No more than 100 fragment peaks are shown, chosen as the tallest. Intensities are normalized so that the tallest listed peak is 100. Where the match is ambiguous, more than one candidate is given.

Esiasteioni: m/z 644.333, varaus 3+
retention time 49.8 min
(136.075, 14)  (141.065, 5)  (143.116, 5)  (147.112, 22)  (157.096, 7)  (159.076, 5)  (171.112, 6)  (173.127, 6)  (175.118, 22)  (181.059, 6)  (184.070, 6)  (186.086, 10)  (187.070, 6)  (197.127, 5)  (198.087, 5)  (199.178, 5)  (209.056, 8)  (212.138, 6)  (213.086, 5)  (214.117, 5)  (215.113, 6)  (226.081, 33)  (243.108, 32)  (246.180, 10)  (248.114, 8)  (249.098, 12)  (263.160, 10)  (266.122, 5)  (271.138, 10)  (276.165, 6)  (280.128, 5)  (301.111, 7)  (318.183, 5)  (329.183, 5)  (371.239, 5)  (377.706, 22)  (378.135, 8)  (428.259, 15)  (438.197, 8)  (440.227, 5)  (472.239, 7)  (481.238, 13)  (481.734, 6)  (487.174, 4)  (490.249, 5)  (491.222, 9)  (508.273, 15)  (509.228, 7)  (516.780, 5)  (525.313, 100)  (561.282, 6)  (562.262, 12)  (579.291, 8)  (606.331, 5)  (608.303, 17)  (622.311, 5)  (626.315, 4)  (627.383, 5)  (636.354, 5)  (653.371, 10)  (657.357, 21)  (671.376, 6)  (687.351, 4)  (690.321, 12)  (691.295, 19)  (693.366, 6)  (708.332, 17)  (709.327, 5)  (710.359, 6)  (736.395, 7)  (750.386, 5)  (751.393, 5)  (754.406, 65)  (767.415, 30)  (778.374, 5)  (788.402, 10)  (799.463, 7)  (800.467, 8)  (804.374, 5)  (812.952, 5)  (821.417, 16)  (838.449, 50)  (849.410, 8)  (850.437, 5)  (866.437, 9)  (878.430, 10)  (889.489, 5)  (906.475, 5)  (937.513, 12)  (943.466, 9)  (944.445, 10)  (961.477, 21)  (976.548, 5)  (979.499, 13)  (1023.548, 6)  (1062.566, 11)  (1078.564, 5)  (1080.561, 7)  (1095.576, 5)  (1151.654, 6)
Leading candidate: NQLGENADLLKENM(ox)VVK
How sure: 90%
Molecular formula: C81H139N23O29S
Monoisotopic mass: 1929.9830 Da
Backbone bonds with an ion: 7 of 16
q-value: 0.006
Measured neutral mass: 1929.977 Da
Order taken from the database: N1-Q2, G4-L9, L10-E12, N13-M14
Identified fragments:
m/z 226.081: b2-NH3
m/z 243.108: b2
m/z 147.112: y1
m/z 788.402: y14^2
m/z 246.180: y2
m/z 799.463: y7-CH4SO
m/z 173.127: y3^2
m/z 215.113: a2
m/z 606.331: y5
m/z 709.327: b7-H2O
m/z 976.548: y8

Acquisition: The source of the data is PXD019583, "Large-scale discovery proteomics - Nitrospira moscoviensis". This sample is of Nitrospira moscoviensis origin. Experimental condition: run type: fraction series; strain: M-1; genome: NZ_CP011801.1; material: cells; medium: NOB mineral salts medium with nitrite; setting: membrane bioreactor, steady state; extract: soluble protein fraction, high pH reversed-phase fractionated; fraction: high pH fraction 3. Digest: trypsin. The instrument used was Q Exactive.